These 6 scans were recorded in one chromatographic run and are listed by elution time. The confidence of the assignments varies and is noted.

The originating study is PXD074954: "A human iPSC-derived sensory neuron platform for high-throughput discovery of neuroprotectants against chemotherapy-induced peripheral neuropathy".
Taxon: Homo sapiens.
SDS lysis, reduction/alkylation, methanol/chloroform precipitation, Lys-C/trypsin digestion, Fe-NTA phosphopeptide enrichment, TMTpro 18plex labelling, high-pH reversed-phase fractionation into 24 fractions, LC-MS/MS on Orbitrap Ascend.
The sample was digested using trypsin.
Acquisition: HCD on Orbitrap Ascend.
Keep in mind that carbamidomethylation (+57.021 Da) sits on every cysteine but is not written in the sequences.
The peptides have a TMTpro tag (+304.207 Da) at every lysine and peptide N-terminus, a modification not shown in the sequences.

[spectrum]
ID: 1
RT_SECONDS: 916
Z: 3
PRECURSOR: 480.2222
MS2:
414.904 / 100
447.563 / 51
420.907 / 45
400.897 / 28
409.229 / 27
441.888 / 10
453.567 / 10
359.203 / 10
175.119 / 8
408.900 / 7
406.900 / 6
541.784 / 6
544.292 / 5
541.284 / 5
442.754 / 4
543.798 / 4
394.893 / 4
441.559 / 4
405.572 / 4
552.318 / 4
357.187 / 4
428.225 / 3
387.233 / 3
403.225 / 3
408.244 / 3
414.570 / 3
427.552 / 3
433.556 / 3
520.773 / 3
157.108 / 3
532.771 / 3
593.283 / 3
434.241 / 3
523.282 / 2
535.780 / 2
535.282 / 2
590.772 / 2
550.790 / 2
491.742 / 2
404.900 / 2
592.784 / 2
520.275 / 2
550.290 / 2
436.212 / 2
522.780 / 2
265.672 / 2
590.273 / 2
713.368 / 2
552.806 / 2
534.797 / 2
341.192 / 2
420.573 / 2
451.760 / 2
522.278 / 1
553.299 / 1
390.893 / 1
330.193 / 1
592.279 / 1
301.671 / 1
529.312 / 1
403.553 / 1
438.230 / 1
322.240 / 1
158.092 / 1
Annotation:
- 175.119: y1 +R
- 359.203: y3 +PS
- 157.108: y1-H2O
- 158.092: y1-NH3
- 341.192: y3-H2O
- 428.225: y4-H3PO4
- 713.368: y6-H3PO4
- 357.187: y6-H3PO4²⁺
- 265.672: b2-H3PO4²⁺
- 330.193: b3-H3PO4²⁺
- 408.244: b4-H3PO4²⁺
- 491.742: b5-H3PO4²⁺
- 447.563: parent-H3PO4³⁺
Candidate: S(ph)RERS(ph)PSR, probability 90%
PTMs: phosphorylation on S1 and phosphorylation on S5 | Monoisotopic mass: 1437.6451 Da | Matched intensity: 21% | Precursor neutral mass: 1437.645 Da

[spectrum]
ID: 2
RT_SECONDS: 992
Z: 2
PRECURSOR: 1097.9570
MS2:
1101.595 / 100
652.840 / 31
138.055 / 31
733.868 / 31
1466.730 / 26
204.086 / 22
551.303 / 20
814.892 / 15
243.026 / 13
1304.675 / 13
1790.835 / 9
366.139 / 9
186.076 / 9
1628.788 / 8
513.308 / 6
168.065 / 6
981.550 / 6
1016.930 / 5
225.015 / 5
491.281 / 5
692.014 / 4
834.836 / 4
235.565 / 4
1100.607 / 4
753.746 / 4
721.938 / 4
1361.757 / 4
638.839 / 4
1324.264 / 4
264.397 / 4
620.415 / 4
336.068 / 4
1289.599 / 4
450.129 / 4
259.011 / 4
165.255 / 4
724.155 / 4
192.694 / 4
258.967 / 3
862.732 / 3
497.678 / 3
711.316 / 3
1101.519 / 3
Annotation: no ion series assigned
Candidate: none found
Precursor neutral mass: 2193.899 Da

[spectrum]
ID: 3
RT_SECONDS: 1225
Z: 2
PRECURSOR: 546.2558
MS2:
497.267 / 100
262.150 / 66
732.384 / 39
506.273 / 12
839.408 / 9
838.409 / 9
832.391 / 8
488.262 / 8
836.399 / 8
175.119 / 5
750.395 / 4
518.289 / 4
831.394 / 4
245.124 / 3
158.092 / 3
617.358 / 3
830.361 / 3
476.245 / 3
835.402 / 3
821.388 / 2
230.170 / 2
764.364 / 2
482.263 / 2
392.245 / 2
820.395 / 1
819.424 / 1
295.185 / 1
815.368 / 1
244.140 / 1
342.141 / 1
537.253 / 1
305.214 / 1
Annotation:
- 175.119: y1 +R
- 262.150: y2 +S
- 476.245: y4 +VD
- 392.245: b1 +S
- 830.361: b5
- 158.092: y1-NH3
- 244.140: y2-H2O
- 245.124: y2-NH3
- 518.289: b3-H3PO4
- 617.358: b4-H3PO4
- 732.384: b5-H3PO4
- 497.267: parent-H3PO4²⁺
- 537.253: parent-H2O²⁺
- 305.214: intact tag
Candidate: SGS(ph)VDSR, probability 85%
PTMs: phosphorylation on S3 | Monoisotopic mass: 1090.4981 Da | Matched intensity: 75% | Precursor neutral mass: 1090.497 Da

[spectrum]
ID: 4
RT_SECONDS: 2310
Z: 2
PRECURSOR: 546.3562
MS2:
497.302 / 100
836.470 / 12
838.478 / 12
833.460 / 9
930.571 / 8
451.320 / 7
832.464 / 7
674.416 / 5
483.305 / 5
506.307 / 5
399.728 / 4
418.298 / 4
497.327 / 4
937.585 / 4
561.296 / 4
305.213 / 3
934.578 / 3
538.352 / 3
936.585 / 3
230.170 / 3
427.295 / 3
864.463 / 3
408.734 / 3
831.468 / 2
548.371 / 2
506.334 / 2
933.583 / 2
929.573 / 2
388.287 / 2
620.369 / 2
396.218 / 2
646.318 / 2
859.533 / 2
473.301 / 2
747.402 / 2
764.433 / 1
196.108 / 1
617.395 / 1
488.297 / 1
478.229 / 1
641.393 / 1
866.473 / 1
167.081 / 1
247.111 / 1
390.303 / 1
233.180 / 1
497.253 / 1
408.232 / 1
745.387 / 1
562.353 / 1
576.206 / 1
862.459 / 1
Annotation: no ion series assigned
Candidate: not identified
Precursor neutral mass: 1090.698 Da

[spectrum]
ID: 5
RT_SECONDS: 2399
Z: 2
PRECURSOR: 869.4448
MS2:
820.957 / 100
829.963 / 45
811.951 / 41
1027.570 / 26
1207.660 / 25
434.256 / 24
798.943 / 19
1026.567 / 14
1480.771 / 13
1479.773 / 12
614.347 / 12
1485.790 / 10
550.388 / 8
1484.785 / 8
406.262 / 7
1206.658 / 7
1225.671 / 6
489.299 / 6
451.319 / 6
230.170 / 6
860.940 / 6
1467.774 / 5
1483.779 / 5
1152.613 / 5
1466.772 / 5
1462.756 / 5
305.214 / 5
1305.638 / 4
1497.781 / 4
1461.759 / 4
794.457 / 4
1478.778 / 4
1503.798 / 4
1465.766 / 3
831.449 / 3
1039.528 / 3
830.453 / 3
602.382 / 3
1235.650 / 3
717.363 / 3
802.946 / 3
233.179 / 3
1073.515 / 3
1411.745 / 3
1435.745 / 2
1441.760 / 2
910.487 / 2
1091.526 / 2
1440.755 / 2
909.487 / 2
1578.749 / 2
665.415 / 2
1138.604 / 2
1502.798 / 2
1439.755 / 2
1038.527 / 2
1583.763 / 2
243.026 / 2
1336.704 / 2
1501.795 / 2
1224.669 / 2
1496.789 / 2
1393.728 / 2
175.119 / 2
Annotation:
- 175.119: y1 +R
- 717.363: y9
- 830.453: y10 +L
- 1026.567: y12 +PV
- 434.256: b1 +E
- 1206.658: y14-H3PO4
- 614.347: b3-H3PO4
- 406.262: a1
- 305.214: intact tag
- 831.449: y10 iso1
Candidate: EPT(ph)PVLGSGAAAAGR, probability 70%
Precursor neutral mass: 1736.875 Da

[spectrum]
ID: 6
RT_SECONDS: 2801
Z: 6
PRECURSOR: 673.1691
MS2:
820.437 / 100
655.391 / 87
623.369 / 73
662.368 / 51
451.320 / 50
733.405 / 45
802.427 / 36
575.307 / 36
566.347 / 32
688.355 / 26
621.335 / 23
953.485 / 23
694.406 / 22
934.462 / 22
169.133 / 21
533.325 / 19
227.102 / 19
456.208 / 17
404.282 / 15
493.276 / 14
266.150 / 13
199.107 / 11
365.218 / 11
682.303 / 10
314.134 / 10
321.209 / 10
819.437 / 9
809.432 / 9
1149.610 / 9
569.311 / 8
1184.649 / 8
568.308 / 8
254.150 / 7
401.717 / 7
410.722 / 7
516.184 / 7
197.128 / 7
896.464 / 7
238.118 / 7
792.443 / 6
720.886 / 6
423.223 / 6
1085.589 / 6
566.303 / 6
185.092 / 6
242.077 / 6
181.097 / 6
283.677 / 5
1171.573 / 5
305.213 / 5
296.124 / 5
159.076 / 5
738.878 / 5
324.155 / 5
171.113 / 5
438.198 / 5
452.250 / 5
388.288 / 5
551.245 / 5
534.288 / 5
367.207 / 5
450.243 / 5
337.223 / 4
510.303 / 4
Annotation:
- 451.320: y1 +K
- 566.347: y2 +D
- 283.677: y2²⁺
- 623.369: y3 +G
- 694.406: y4 +A
- 809.432: y5 +D
- 896.464: y6 +S
- 953.485: y7 +G
- 1149.610: y9 +PV
- 575.307: y9²⁺
- 688.355: y11²⁺ +PE
- 738.878: y12²⁺ +T
- 404.282: b1 +V
- 533.325: b2 +E
- 662.368: b3 +E
- 733.405: b4 +A
- 820.437: b5 +S
- 1085.589: b8 +PPA
- 1184.649: b9 +V
- 566.303: y9-H2O²⁺
- 802.427: b5-H2O
- 792.443: a5
- 159.076: internal-AS
- 169.133: internal-PV-CO
- 171.113: internal-AV
- 181.097: internal-PT-H2O
- 185.092: internal-SP
- 197.128: internal-PV
- 199.107: internal-PT
- 227.102: internal-PE
- 254.150: internal-PVG
- 266.150: internal-PPA
- 296.124: internal-PTD-H2O
- 314.134: internal-PTD
- 324.155: internal-PEP
- 365.218: internal-PPAV
- 423.223: internal-PEPV
- 456.208: internal-PVGSD
- 493.276: internal-PPAVQ
- 621.335: internal-PPAVQQ
- 305.213: intact tag
Candidate: VEEASPPAVQQPTDPAS(ph)PTVATTPEPVGSDAGDK, probability 65%; alternatively VEEASPPAVQQPT(ph)DPASPTVATTPEPVGSDAGDK, probability 10%; alternatively VEEASPPAVQQPTDPASPTVATT(ph)PEPVGSDAGDK, probability 10%; alternatively VEEASPPAVQQPTDPASPT(ph)VATTPEPVGSDAGDK, probability 10%
Precursor neutral mass: 4032.971 Da